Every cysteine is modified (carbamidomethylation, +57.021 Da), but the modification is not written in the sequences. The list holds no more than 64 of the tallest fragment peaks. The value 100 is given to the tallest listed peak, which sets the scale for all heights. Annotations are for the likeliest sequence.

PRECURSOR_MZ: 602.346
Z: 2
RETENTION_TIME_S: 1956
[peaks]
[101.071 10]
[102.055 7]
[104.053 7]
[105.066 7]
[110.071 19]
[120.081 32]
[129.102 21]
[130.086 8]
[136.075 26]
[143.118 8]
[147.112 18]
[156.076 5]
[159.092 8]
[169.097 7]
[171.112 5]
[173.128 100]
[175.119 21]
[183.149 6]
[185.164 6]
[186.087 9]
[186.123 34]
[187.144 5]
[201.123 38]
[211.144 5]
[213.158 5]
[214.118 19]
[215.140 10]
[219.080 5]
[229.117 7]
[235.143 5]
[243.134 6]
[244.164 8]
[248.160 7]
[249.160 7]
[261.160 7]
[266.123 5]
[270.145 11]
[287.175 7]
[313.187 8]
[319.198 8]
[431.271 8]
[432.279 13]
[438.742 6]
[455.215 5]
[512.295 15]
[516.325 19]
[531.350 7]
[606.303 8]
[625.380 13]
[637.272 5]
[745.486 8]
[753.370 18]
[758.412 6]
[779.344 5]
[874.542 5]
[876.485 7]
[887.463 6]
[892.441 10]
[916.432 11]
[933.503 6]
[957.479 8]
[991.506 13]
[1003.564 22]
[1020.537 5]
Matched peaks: 147.11 -> y1 +K, 248.16 -> y2 +T, 319.20 -> y3 +A, 432.28 -> y4 +L, 531.35 -> y5 +V, 745.49 -> y7 +TL, 1003.56 -> y9 +EE, 201.12 -> b2 +TV, 129.10 -> y1-H2O, 130.09 -> y1-NH3, 173.13 -> a2, 102.06 -> immonium E
Ranking:
1. TVEETLVLATK (confidence 99%)
Share of listed intensity explained: 34%; Cleavages seen: 7 of 10; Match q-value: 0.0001; Measured neutral mass: 1202.677 Da; Order not fixed by the main ion series: T1-V2, T5-L6

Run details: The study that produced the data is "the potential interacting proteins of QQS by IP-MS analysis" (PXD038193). Biological source: Arabidopsis thaliana. Recorded for this sample: material: anthers; time: flower stage 12-15; genotype: wild type; extract: anti-FLAG immunoprecipitation. The peptides result from digestion with trypsin. Measured on LTQ (HCD).